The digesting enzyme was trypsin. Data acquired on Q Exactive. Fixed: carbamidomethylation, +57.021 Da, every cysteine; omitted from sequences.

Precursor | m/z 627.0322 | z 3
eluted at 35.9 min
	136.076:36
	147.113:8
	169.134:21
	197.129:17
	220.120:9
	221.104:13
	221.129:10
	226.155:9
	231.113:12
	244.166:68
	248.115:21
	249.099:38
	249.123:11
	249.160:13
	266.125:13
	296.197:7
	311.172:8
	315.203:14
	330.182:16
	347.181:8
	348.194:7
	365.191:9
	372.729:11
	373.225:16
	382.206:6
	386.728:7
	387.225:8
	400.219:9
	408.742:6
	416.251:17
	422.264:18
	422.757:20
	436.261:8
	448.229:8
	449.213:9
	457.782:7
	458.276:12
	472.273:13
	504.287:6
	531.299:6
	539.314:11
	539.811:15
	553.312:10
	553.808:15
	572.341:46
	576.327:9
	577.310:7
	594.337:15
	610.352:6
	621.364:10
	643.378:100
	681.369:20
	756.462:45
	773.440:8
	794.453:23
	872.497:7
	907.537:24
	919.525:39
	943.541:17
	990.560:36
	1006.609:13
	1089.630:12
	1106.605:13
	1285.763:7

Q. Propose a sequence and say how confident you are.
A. {"QHVTKPVVAYIAGVTAPK": 0.99}

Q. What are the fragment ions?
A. 643.378 (y7); 244.166 (y2); 572.341 (y6); 756.462 (y8); 919.525 (y9); 249.099 (b2-NH3); 990.560 (y10); 136.076 (imm(Y)); 248.115 (b2-H2O); 169.134 (internal PV-CO); 416.251 (y4); 197.129 (internal PV); 943.541 (b9-NH3); 553.808 (b10-NH3(2+)); 594.337 (b5); 315.203 (y3); 1106.605 (b10-NH3); 266.125 (b2); 472.273 (b9-NH3(2+)); 249.160 (y5-H2O(2+)); 1089.630 (y11); 553.312 (b10-H2O(2+)); 226.155 (y2-H2O); 449.213 (b4-NH3); 576.327 (b5-H2O); 365.191 (b3); 448.229 (b4-H2O); 436.261 (b8-H2O(2+)); 347.181 (b3-H2O); 147.113 (y1); 296.197 (internal PVV); 872.497 (b8-NH3); 577.310 (b5-NH3); 386.728 (b7-H2O(2+)); 1285.763 (y13); 610.352 (b11-NH3(2+))
Probably co-isolated: FTVLISPHVNK, charge 2, m/z 627.86; its peaks: 249.123 (b2); 348.194 (b3); 681.369 (y6); 794.453 (y7); 907.537 (y8); 1006.609 (y9)